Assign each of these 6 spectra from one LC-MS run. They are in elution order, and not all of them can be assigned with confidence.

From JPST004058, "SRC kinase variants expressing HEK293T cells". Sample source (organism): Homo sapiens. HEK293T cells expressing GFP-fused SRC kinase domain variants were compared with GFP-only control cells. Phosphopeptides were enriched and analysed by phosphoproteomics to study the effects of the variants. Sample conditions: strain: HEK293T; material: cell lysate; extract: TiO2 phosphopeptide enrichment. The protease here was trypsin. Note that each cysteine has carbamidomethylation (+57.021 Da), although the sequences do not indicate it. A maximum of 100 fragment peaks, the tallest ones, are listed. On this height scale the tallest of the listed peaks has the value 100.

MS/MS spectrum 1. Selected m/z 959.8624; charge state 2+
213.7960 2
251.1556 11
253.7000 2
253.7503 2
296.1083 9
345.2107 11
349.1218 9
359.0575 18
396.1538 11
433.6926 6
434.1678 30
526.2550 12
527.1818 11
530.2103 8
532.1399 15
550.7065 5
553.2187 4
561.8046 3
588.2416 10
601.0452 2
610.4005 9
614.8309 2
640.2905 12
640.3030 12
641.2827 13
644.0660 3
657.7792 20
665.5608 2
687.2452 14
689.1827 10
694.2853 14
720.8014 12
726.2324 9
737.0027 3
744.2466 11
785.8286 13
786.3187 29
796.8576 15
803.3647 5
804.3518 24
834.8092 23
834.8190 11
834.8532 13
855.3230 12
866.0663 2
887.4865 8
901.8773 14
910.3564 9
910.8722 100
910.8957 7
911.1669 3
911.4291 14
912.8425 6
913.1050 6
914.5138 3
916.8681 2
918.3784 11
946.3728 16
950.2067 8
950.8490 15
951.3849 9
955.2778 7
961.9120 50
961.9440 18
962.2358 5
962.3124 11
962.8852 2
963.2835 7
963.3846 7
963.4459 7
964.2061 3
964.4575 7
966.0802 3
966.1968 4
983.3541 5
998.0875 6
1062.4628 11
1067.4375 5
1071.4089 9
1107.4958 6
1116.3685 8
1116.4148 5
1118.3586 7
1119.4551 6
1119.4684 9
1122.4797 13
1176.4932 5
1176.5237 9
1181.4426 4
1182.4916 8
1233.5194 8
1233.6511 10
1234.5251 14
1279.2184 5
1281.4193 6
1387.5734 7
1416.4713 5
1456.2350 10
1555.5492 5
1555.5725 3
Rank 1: SYNS[Phospho]PGGGGGSDYNYESK
How sure: 85%
Precursor mass error: +2.5 ppm | Cleavages seen: 9 of 17 | Neutral mass: 1917.710 Da
Ions assigned:
- 434.1678: b4-H3PO4
- 526.2550: y4
- 532.1399: b4
- 588.2416: b6-H3PO4
- 640.2905: y5
- 694.2853: y14++
- 785.8286: y16-H3PO4++
- 786.3187: y6-NH3
- 803.3647: y6
- 834.8092: y16++
- 910.8722: precursor-H3PO4++
- 918.3784: y7
- 950.8490: precursor-H2O++
- 1116.3685: b12
- 1119.4551: y10
- 1176.4932: y11
- 1181.4426: b13-H3PO4
- 1233.5194: y12
- 1387.5734: y14

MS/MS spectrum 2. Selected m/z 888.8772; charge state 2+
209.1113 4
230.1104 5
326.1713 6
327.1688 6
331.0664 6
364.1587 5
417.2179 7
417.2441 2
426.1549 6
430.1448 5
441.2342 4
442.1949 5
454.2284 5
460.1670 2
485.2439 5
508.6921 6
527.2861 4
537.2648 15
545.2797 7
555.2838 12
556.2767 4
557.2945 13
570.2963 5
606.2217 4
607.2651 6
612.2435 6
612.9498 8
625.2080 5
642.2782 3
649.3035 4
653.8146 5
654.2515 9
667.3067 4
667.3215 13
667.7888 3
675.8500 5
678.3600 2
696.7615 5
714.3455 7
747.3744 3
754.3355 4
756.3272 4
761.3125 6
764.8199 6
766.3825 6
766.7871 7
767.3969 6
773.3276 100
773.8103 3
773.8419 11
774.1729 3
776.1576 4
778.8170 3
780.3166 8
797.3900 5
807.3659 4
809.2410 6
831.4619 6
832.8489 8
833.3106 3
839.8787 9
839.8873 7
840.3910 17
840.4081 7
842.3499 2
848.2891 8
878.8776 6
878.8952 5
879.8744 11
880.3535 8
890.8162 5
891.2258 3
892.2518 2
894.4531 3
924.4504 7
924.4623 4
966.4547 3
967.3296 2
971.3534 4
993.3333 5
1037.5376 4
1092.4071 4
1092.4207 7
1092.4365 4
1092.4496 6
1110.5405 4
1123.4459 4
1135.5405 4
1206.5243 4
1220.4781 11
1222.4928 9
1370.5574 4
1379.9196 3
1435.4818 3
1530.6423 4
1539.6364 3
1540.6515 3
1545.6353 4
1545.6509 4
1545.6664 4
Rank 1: unassigned
Neutral mass: 1775.740 Da

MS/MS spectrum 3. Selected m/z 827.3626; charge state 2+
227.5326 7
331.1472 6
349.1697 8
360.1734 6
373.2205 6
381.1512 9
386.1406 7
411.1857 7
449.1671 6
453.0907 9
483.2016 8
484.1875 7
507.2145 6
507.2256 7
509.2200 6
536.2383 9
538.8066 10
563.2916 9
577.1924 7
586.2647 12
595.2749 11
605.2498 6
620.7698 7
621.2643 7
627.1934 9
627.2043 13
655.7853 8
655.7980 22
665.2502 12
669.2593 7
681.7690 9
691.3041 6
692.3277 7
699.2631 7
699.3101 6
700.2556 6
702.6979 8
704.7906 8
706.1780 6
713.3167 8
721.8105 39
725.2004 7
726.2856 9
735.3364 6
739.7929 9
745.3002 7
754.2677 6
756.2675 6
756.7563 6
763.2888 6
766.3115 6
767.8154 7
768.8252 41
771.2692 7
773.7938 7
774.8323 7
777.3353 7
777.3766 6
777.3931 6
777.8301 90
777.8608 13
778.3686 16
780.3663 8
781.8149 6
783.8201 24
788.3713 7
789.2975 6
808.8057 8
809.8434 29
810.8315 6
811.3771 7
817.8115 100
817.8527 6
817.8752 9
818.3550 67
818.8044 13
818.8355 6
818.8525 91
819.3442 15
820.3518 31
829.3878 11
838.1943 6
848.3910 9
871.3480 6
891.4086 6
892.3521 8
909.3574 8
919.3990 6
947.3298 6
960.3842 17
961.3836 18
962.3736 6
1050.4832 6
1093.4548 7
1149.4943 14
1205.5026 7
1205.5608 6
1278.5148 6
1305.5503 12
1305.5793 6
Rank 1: PNHTIY[Phospho]INNMNDK
How sure: 75%
Neutral mass: 1652.711 Da
Ions assigned:
- 331.1472: b3-H2O
- 507.2256: y4
- 563.2916: b5
- 621.2643: y5
- 721.8105: y11++
- 745.3002: b12-H2O++
- 778.3686: precursor-H3PO4++
- 789.2975: b6-NH3
- 818.3550: precursor-H2O++
- 818.8525: precursor-NH3++
- 848.3910: y7
- 891.4086: a7
- 919.3990: b7
- 1278.5148: b10
- 1305.5503: y10

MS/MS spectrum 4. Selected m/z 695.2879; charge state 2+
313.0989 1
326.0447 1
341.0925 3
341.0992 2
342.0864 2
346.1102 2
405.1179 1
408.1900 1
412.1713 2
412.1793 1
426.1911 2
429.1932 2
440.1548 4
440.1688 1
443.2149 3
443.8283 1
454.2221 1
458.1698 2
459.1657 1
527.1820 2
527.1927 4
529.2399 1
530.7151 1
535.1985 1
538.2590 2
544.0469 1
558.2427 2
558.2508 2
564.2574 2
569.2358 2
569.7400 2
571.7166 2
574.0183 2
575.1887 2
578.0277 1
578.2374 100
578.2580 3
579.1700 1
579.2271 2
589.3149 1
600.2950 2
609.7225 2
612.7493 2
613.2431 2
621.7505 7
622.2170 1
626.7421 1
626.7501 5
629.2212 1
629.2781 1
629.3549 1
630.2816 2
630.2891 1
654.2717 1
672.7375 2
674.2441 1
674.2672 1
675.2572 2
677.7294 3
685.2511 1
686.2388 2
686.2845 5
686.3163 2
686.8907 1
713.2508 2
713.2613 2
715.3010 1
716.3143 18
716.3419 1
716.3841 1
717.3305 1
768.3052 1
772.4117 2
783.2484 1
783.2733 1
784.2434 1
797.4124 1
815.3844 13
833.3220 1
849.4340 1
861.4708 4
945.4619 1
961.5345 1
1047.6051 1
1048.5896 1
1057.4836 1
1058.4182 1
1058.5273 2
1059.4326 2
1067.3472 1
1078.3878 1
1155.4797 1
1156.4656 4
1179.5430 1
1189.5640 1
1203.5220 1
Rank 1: FSPY[Phospho]VSADMHR
How sure: 99%
Precursor mass error: +2.0 ppm | Cleavages seen: 9 of 10 | Neutral mass: 1388.561 Da
Ions assigned:
- 408.1900: y7++
- 426.1911: y3-NH3
- 440.1548: internal-PY[Phospho]V
- 443.2149: y3
- 527.1927: internal-SPY[Phospho]V
- 558.2427: y4
- 569.2358: y9-H2O++
- 569.7400: y9-H2O++ isotope
- 575.1887: b4
- 578.2374: y9++
- 612.7493: y10-H2O++
- 613.2431: y10-NH3++
- 621.7505: y10++
- 629.2781: y5
- 674.2672: b5
- 686.2845: precursor-H2O++
- 713.2508: internal-PY[Phospho]VSAD
- 716.3143: y6
- 815.3844: y7
- 1058.4182: y8
- 1078.3878: b9
- 1155.4797: y9

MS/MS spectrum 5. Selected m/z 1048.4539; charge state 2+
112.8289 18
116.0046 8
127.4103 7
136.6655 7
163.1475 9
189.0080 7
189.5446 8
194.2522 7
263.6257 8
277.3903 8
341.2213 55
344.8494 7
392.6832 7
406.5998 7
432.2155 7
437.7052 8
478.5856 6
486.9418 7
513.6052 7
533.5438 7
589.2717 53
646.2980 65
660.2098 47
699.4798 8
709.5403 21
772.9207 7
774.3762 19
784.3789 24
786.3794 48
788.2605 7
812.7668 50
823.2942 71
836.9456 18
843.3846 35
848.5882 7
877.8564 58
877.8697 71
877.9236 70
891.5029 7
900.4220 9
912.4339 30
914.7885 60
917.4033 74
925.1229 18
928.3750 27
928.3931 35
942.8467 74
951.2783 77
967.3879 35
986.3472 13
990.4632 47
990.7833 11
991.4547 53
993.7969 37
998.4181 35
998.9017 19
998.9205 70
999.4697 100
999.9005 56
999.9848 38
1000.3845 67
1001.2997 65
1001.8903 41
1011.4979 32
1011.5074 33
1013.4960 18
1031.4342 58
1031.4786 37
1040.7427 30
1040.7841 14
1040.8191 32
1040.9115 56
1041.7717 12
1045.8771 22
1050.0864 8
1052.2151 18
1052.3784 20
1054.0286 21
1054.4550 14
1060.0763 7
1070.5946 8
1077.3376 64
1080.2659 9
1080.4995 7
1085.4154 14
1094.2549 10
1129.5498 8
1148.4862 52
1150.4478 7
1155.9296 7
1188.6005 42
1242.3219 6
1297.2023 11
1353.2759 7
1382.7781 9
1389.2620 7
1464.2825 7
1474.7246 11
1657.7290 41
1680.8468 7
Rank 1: VELPSEEQVS[Phospho]GSQGPSEEK
How sure: 50%
Other contenders: VELPSEEQVSGS[Phospho]QGPSEEK (prob. 45%)
These differ only in where the modification sits.
Neutral mass: 2094.893 Da
Ions assigned (best match):
- 589.2717: y5
- 646.2980: y6
- 774.3762: y7
- 784.3789: b7
- 843.3846: y8-H2O
- 877.8564: y16++
- 900.4220: y9-H2O
- 912.4339: b8
- 998.9205: y18++
- 999.4697: precursor-H3PO4++
- 1011.4979: b9
- 1080.4995: b10-H3PO4
- 1085.4154: y10

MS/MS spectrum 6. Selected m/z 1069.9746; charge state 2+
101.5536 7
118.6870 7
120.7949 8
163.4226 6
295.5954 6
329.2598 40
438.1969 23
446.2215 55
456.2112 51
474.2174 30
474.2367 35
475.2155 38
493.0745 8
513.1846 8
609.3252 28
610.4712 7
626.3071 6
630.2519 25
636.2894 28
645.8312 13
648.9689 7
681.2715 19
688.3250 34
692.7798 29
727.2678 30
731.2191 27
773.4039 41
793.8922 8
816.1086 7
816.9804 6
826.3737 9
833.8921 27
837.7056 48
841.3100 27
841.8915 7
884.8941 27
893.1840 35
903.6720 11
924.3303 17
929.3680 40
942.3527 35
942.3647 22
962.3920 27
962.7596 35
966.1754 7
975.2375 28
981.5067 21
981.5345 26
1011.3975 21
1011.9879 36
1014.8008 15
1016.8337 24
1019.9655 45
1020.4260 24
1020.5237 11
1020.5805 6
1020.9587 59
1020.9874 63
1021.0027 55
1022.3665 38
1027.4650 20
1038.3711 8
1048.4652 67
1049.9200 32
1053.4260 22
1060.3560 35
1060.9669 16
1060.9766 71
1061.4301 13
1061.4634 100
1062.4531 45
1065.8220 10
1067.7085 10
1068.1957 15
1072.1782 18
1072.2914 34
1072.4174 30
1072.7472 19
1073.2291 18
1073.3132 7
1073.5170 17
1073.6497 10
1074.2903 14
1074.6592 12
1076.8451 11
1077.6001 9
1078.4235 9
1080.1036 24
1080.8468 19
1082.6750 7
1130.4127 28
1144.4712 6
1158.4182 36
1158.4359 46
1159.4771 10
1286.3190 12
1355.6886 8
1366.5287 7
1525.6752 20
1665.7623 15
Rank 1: PSSTTPTPLVSETGGNS[Phospho]PSDK
How sure: 45%
Neutral mass: 2137.935 Da
Ions assigned:
- 446.2215: y4
- 456.2112: b5-H2O
- 474.2174: b5
- 727.2678: y6
- 841.3100: y8
- 924.3303: y9-H2O
- 942.3527: y9
- 981.5345: b10
- 1020.9874: precursor-H3PO4++
- 1060.9766: precursor-H2O++
- 1061.4634: precursor-NH3++
- 1158.4359: y11
- 1355.6886: b14
- 1665.7623: y16